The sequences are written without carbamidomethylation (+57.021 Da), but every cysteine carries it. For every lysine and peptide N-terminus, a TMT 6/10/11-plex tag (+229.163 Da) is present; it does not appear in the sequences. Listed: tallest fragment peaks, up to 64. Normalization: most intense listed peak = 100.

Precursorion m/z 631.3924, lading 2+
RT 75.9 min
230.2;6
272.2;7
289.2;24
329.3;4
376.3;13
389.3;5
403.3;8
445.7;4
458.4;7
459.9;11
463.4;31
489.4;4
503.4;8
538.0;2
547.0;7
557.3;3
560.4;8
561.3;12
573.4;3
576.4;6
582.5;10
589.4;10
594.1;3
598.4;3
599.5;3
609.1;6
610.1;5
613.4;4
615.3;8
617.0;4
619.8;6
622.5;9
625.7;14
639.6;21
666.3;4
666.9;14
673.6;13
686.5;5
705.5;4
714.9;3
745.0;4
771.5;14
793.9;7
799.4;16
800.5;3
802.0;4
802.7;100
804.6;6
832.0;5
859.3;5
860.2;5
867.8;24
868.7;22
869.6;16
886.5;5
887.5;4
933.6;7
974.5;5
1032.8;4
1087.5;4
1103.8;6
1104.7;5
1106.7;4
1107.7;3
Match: VEVESLK, probability 45%; else VEVESIK, probability 45%
Observed mass: 1260.770 Da
Annotated peaks for the leading candidate:
329.3: b1
376.3: y1
489.4: y2
557.3: b3
576.4: y3
622.5: precursor-H2O(2+)
686.5: b4
705.5: y4
804.6: y5
886.5: b6
933.6: y6

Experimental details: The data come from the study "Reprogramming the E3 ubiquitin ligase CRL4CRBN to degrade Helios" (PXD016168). Taxon: Homo sapiens. enzyme=trypsin. These are CID spectra acquired on Orbitrap Fusion Lumos. MS2 resolution: low (0.5 m/z tolerance).